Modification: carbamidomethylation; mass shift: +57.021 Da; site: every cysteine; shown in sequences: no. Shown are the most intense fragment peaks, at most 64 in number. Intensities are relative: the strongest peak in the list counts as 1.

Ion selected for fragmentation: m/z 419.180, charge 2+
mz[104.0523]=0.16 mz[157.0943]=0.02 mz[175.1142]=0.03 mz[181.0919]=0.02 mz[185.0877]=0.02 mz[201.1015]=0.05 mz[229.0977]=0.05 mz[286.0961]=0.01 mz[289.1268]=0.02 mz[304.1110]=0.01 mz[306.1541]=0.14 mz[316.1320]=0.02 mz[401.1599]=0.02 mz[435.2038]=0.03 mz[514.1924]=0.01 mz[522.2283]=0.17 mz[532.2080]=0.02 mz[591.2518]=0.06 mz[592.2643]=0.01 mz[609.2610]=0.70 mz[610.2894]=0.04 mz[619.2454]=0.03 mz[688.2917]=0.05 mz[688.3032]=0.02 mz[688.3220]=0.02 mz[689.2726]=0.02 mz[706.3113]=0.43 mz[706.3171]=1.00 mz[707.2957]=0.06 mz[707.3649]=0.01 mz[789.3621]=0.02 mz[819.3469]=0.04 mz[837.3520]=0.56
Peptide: MPSSEMR
Certainty: 0.99
Modifications: none | Backbone bonds with an ion: 5 of 6 | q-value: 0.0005 | Source protein: Large ribosomal subunit protein uL2 (rplB, P56030) | Location: 177-183 | Species: Helicobacter pylori | Neutral mass: 836.345 Da | Stretches of unproven order: M6-R7
Annotation:
mz[104.0523]=0.16(imm. M) mz[157.0943]=0.02(?) mz[175.1142]=0.03(?) mz[181.0919]=0.02(?) mz[185.0877]=0.02(?) mz[201.1015]=0.05(a2) mz[229.0977]=0.05(b2) mz[286.0961]=0.01(?) mz[289.1268]=0.02(y2-17) mz[304.1110]=0.01(int SSE) mz[306.1541]=0.14(y2) mz[316.1320]=0.02(b3) mz[401.1599]=0.02(?) mz[435.2038]=0.03(y3) mz[514.1924]=0.01(b5-18) mz[522.2283]=0.17(y4) mz[532.2080]=0.02(b5) mz[591.2518]=0.06(y5-18) mz[592.2643]=0.01(?) mz[609.2610]=0.70(y5) mz[610.2894]=0.04(?) mz[619.2454]=0.03(?) mz[688.2917]=0.05(?) mz[688.3032]=0.02(y6-18) mz[688.3220]=0.02(?) mz[689.2726]=0.02(?) mz[706.3113]=0.43(?) mz[706.3171]=1.00(y6) mz[707.2957]=0.06(?) mz[707.3649]=0.01(?) mz[789.3621]=0.02(?) mz[819.3469]=0.04(?) mz[837.3520]=0.56(p)

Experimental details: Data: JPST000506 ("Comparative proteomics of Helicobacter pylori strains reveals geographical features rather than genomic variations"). Sample conditions: organism: Helicobacter pylori. The sample was digested using trypsin.